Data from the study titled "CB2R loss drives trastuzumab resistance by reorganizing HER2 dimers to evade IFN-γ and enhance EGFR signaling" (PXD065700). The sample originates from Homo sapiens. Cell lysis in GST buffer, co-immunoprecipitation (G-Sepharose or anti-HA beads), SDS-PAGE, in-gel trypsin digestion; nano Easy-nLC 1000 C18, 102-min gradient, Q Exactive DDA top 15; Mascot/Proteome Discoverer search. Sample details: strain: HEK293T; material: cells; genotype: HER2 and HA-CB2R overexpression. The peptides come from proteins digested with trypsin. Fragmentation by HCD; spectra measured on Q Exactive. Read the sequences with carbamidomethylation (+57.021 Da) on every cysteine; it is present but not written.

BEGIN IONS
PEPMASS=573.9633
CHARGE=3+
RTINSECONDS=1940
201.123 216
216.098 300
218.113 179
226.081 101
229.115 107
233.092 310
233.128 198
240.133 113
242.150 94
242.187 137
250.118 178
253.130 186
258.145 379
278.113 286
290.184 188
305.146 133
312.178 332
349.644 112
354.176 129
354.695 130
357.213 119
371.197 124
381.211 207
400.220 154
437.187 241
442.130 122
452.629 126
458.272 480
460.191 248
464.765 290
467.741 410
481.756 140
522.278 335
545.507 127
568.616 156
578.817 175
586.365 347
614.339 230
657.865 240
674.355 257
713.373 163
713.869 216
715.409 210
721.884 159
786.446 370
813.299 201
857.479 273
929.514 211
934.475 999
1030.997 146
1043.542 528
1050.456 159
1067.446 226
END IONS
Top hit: YNQSAIDAAAEKPSVR
Est. probability: 99%
Also possible: none
PTMs: none | Theoretical neutral mass: 1718.8588 Da | Backbone bonds with an ion: 10 of 15 | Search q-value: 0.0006 | Precursor neutral mass: 1718.868 Da | Peptide ends: one end was not made by the enzyme
Interpreted peaks:
  1043.542 y10
  458.272 y4
  786.446 y7
  586.365 y5
  522.278 y10²⁺
  464.765 y9²⁺
  278.113 b2
  857.479 y8
  614.339 y12²⁺
  713.869 y14-NH3²⁺ isotope
  715.409 y6
  250.118 a2
  578.817 y11²⁺
  713.373 y14-NH3²⁺
  721.884 y14²⁺
  400.220 internal QSAI